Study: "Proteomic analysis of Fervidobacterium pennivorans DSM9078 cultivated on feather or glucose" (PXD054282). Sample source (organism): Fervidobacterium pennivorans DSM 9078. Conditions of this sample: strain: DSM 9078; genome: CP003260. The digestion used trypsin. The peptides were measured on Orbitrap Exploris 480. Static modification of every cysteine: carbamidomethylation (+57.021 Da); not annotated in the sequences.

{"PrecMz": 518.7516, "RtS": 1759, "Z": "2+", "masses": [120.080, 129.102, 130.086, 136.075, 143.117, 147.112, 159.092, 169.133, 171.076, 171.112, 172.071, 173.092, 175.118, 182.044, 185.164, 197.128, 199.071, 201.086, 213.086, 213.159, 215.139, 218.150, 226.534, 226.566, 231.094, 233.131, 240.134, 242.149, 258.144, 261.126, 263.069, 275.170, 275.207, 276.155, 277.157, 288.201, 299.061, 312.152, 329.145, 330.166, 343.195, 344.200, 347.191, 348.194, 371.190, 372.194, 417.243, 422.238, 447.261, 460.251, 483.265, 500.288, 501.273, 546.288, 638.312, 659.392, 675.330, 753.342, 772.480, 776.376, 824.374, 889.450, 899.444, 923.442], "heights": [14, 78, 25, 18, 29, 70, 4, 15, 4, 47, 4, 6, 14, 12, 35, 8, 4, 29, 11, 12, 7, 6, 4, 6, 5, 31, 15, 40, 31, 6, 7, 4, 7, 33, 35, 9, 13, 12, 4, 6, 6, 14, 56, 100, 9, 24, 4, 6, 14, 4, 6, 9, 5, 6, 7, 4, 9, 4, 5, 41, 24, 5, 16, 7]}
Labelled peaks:
y1	175.118
b2-64	197.128
a2	233.131
b2	261.126
y2	288.201
y3	417.243
y4	546.288
y5	675.330
y6	776.376
y7	889.450
Proposed sequence: M[Oxidation]ITEEELR, probable
Formula: C42H73N11O17S
Calculated mass: 1035.4907 Da
Share of listed intensity explained: 12%
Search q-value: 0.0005
From protein: Pyridoxal phosphate homeostasis protein (Ferpe_0394, H9UAJ1)
Observed mass: 1035.489 Da
Order taken from the database: none